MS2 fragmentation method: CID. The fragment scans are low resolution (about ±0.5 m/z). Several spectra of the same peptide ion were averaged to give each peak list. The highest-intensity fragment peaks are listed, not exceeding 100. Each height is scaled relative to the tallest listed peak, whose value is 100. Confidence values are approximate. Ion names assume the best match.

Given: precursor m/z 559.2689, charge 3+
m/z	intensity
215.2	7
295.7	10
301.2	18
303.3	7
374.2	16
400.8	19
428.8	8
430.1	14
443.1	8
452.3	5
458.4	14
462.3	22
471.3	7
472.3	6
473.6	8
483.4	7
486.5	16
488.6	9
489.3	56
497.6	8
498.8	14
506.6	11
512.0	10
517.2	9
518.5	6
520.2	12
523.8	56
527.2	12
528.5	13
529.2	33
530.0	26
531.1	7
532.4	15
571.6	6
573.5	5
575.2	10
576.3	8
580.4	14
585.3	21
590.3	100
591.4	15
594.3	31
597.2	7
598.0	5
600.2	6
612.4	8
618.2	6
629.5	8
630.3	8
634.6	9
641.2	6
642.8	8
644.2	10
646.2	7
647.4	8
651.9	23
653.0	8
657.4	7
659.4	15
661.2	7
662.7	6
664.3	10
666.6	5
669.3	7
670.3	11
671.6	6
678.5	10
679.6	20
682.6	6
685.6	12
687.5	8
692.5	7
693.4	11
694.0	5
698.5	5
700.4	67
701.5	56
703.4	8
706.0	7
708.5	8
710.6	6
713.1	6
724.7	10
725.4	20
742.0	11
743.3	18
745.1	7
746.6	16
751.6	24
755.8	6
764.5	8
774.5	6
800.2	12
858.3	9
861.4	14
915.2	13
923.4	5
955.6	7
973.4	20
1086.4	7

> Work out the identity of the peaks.
y5^2 = 295.7, b2 = 301.2, y2 = 303.3, y3 = 374.2, b3 = 430.1, y4-H2O = 471.3, y4 = 489.3, y9^2 = 523.8, y5 = 590.3, y5+i = 591.4, b10^2 = 594.3, b11^2 = 651.9, b12-H2O^2 = 678.5, b12^2 = 687.5, y6 = 703.4, b6-H2O = 725.4, b6 = 743.3, b13^2 = 751.6, b7 = 858.3, b8 = 973.4, b9 = 1086.4

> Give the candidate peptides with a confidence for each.
YHEISIDDLTDAQR
ID confidence: 99%

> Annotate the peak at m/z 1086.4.
You are looking at b9 at m/z 1086.4, which corresponds to the first 9 residues (YHEISIDDL), charge 1+.